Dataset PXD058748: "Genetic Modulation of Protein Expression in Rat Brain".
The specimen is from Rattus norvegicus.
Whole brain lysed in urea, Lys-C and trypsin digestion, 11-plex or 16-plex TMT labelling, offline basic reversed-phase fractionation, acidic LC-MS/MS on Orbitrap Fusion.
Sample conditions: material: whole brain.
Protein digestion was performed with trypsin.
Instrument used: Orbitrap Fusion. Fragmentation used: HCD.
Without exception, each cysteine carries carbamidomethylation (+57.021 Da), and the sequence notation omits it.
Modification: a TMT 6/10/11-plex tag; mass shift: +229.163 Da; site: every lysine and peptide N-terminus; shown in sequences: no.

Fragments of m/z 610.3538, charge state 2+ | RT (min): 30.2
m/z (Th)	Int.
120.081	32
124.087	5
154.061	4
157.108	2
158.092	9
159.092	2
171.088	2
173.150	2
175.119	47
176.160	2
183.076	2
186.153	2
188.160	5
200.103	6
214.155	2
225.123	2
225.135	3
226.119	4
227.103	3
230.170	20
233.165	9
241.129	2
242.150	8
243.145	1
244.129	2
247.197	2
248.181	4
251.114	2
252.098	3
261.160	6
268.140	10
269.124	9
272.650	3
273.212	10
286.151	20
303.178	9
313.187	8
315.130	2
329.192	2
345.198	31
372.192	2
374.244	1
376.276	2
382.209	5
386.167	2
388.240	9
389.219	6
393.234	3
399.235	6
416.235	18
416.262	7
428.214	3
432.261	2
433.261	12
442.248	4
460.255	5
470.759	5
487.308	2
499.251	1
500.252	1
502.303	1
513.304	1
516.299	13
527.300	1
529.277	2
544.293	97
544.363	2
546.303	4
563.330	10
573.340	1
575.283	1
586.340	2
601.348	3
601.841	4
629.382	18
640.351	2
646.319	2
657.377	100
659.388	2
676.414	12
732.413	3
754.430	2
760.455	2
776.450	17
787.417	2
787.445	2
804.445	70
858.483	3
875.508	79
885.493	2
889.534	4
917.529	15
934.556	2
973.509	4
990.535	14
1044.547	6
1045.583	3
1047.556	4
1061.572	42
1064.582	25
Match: DAQLFIQR
Confidence: 99%
Calculated monoisotopic mass: 1218.6924 Da
Intensity explained: 74%
Bond coverage: 7 of 7
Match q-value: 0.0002
Source protein: Catalase (Cat, P04762)
Position in protein: 469-476
Order not shown by the fragments: none
Peak assignments:
m/z 120.081: imm. F
m/z 157.108: y1-H2O
m/z 158.092: y1-NH3
m/z 175.119: y1
m/z 200.103: AQ internal
m/z 214.155: QL-CO internal
m/z 230.170: tag ion
m/z 233.165: LF-CO internal
m/z 242.150: QL internal
m/z 261.160: LF internal
m/z 286.151: y2-NH3
m/z 303.178: y2
m/z 313.187: AQL internal
m/z 345.198: b1
m/z 374.244: LFI internal
m/z 388.240: a2
m/z 389.219: QLF internal
m/z 399.235: y3-NH3
m/z 416.235: b2
m/z 416.262: y3
m/z 460.255: AQLF internal
m/z 502.303: QLFI internal
m/z 516.299: a3
m/z 544.293: b3
m/z 546.303: y4-NH3
m/z 563.330: y4
m/z 601.348: p-H2O²⁺
m/z 601.841: p-NH3²⁺
m/z 629.382: a4
m/z 640.351: b4-NH3
m/z 657.377: b4
m/z 659.388: y5-NH3
m/z 676.414: y5
m/z 776.450: a5
m/z 787.417: b5-NH3
m/z 787.445: y6-NH3
m/z 804.445: b5
m/z 858.483: y7-NH3
m/z 875.508: y7
m/z 889.534: a6
m/z 917.529: b6
m/z 1045.583: b7